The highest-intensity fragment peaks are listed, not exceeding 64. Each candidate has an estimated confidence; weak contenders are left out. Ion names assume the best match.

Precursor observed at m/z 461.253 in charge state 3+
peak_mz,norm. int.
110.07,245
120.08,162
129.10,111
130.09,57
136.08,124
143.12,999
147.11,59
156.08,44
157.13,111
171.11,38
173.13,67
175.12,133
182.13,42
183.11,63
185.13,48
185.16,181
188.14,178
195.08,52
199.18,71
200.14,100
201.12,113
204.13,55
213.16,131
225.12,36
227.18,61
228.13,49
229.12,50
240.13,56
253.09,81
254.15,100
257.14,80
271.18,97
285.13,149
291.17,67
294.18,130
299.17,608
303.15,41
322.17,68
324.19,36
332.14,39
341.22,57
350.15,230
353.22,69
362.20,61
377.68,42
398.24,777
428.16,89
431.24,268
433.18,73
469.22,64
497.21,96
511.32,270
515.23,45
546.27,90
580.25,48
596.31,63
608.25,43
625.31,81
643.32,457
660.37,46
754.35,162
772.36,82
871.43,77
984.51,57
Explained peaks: y1+ +K 147.11, y2+ +F 294.18, y3+ +H 431.24, y4+ +D 546.27, y5+ +P 643.32, y5++ 322.17, y6+ +E 772.36, y7+ +V 871.43, y8+ +L 984.51, b1+ +[Carbamidomethyl]-I 171.11, b2+ +Q 299.17, b3+ +V 398.24, b4+ +L 511.32, y1-H2O+ 129.10, y1-NH3+ 130.09, y5-H2O+ 625.31, y6-H2O+ 754.35, y6-H2O++ 377.68, a1+ 143.12, a2+ 271.18, internal VL-CO 185.16, internal QV-CO 200.14, internal VE-CO 201.12, internal VL 213.16, internal QV 228.13, internal VE 229.12, internal DH 253.09, internal HF-CO 257.14, internal HF 285.13, internal QVL 341.22, internal PDH 350.15, internal PDHF 497.21, immonium H 110.07, immonium F 120.08
Top candidate: [Carbamidomethyl]-IQVLVEPDHFK (90%)
Chemical formula: C64H100N16O18
Matched intensity: 76%
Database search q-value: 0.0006
Measured neutral mass: 1380.737 Da

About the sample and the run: The sample under study is from Homo sapiens. Conditions of this sample: material: sputum. The protein sample was treated with trypsin for digestion. The mass spectrometer was Q Exactive HF.